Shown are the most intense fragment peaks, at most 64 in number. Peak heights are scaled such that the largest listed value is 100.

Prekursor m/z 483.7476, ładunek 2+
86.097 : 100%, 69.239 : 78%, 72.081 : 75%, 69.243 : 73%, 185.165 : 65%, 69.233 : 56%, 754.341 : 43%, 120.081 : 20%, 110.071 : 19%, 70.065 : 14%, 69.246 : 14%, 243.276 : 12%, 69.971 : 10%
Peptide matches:
#1 VLDDFTTR	tentative
Marked peaks: 754.341 is y6+, 185.165 is a2+, 72.081 is Imm-V, 86.097 is Imm-L/I, 120.081 is Imm-F

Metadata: Sample: Caenorhabditis elegans. The sample: material: whole animals, neuronal proteins labelled by TurboID; genotype: pan-neuronal pkc-1(A160E) gain of function; pan-neuronal TurboID; time: young adult; extract: streptavidin-enriched proteins, total peptides. Proteins were digested with trypsin. For these measurements the instrument was Q Exactive HF and fragmentation was done by HCD.